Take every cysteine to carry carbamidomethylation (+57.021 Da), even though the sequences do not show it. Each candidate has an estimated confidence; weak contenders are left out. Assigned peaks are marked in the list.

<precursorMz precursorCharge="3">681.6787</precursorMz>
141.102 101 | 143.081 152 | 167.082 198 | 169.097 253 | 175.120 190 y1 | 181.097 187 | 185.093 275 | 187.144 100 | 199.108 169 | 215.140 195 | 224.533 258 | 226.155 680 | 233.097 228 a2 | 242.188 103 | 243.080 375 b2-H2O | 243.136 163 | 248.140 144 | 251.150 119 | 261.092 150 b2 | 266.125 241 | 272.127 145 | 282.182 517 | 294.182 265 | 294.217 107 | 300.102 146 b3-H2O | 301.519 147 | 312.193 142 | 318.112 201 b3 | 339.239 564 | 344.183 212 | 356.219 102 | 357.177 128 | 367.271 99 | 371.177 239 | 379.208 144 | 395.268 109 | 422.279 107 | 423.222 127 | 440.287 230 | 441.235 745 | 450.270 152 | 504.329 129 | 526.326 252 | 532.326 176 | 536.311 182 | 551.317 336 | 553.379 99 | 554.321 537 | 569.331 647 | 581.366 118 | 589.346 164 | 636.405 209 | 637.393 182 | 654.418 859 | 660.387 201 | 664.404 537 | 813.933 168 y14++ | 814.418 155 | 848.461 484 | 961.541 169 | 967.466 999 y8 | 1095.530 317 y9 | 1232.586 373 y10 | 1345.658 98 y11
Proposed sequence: EMGVPALIHQPSYSMINR
Probability correct: 90%
Modifications: none; Formula: C89H143N25O26S2; Theoretical neutral mass: 2042.0078 Da; Backbone bonds with an ion: 8 of 17; Protein: L-glyceraldehyde 3-phosphate reductase (mgrA, A0ABY6IAX9); Organism: Streptomyces peucetius; Precursor neutral mass: 2042.014 Da; Residues whose order the peaks leave open: E1-M2, P5-L7, P11-N17

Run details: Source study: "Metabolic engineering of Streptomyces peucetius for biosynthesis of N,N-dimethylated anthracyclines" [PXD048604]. organism=Streptomyces peucetius subsp. caesius. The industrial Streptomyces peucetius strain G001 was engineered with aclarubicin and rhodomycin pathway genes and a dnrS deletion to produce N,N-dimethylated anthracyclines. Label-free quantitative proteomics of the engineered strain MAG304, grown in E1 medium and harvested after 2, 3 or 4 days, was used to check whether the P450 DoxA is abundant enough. The digesting enzyme was trypsin. Data were collected with HCD fragmentation on Q Exactive HF.